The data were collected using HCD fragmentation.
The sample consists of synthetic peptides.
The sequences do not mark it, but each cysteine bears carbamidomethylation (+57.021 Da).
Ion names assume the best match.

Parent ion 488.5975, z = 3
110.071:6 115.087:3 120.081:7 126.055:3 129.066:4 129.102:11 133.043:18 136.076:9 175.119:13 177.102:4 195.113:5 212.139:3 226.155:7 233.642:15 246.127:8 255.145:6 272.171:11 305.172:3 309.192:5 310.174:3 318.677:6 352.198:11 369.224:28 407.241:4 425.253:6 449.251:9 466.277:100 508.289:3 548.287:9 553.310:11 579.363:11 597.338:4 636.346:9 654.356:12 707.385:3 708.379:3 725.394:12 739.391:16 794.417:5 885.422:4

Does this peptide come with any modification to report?
No reportable modification.

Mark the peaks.
466.277 = y4 | 369.224 = y3 | 133.043 = imm C(cam) | 739.391 = y6 | 233.642 = y4^2 | 175.119 = y1 | 654.356 = b7 | 725.394 = b8 | 579.363 = y5 | 352.198 = y3-NH3 | 272.171 = y2 | 553.310 = b6 | 449.251 = y4-NH3 | 548.287 = b11^2 | 636.346 = b7-H2O | 226.155 = int(PK) | 318.677 = b7-H2O^2 | 425.253 = b5 | 255.145 = y2-NH3 | 195.113 = int(PP) | 885.422 = b9 | 407.241 = b5-H2O | 597.338 = int(PKAQTA) | 129.066 = b2 | 707.385 = b8-H2O

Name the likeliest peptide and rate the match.
1. AGPKAQTACLPPPR | secure

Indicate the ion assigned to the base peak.
The ion observed at m/z 466.277 is y4. It represents the last 4 residues (PPPR), charge 1+.

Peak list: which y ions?
y1, y2, y3, y4, y5 and y6.

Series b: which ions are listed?
b2, b5, b6, b7, b8, b9 and b11.

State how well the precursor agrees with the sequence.
The m/z calculates to 488.5978, so the error is -0.5 ppm.